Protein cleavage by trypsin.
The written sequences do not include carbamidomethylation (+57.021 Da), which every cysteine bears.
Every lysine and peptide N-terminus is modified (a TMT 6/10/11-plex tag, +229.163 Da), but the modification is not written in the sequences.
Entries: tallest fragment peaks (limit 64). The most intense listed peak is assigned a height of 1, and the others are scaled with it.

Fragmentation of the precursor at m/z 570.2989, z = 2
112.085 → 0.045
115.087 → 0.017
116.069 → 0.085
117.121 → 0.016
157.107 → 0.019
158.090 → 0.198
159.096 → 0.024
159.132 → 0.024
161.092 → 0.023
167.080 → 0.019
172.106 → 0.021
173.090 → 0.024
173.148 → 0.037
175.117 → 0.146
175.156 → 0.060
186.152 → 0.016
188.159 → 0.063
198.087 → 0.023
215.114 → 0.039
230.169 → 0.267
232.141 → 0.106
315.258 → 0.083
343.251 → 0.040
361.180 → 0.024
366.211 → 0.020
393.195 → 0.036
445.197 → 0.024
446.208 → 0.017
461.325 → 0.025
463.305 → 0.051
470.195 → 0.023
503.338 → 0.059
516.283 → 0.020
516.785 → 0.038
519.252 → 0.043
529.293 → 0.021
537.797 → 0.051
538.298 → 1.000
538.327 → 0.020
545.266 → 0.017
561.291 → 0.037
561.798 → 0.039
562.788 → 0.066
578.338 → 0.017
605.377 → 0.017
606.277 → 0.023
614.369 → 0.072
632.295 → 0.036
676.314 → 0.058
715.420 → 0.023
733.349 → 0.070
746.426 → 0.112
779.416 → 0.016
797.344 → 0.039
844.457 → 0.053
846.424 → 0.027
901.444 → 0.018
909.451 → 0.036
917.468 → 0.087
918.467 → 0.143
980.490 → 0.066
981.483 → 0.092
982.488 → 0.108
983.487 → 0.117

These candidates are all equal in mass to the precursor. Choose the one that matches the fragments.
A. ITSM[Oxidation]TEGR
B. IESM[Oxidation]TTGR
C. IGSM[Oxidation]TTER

Answer: A (ITSM[Oxidation]TEGR). Match counts for b and y ions: 6 for A, 4 for B and 3 for C.

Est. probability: 99%
Peak assignments:
112.09: R-NH3 immonium
157.11: y1-H2O
158.09: y1-NH3
159.10: y1-NH3 13C
175.12: y1
215.11: y2-NH3
230.17: whole tag
232.14: y2
315.26: a1
343.25: b1
361.18: y3
445.20: y4-NH3
503.34: a3
538.30: prec-CH4SO²⁺
545.27: y5-CH4SO
561.29: prec-H2O²⁺
561.80: prec-NH3²⁺
614.37: b4-CH4SO
632.30: y6-CH4SO
715.42: b5-CH4SO
733.35: y7-CH4SO
779.42: b5
797.34: y7
844.46: b6-CH4SO